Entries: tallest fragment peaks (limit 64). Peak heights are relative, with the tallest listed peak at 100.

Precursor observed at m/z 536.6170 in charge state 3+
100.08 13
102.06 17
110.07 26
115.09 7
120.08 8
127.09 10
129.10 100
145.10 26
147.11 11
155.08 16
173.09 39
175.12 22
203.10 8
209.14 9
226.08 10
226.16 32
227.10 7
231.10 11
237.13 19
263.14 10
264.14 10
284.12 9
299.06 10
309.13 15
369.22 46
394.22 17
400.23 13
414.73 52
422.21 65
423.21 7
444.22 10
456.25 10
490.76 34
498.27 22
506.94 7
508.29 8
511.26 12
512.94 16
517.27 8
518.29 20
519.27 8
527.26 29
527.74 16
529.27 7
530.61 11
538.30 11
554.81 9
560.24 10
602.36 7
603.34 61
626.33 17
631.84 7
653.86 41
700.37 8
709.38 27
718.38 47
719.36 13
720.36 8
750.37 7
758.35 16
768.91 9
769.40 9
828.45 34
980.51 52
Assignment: ATETPKPEKQEPPR
Est. probability: 0.99
Modified residues: none | Molecular formula: C69H114N20O24 | Matched intensity: 41% | Backbone bonds with an ion: 10 of 13 | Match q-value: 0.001 | Source protein: Tetratricopeptide TPR_2 repeat protein (Amuc_1943, B2UNP0) | Location: 895-908 | Specificity: one end was not made by the enzyme
Peak identities: y1 = 175.12; y3 = 369.22; y4 = 498.27; y5 = 626.33; y8 = 980.51; y8²⁺ = 490.76; y9²⁺ = 554.81; y10²⁺ = 603.34; y11²⁺ = 653.86; y12²⁺ = 718.38; y13²⁺ = 768.91; y13³⁺ = 512.94; b2 = 173.09; y12-H2O²⁺ = 709.38; b2-H2O = 155.08; b3-H2O = 284.12; a2 = 145.10; imm(E) = 102.06

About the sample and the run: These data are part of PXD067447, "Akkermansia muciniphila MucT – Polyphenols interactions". Source organism: Akkermansia muciniphila ATCC BAA-835. Conditions of this sample: strain: MucT (ATCC BAA-835); material: cells; medium: basal medium; treatment: vehicle control; time: 21 h. Enzymatic digestion was performed using trypsin. Fragmentation was carried out by HCD, with Orbitrap Exploris 480 as the instrument.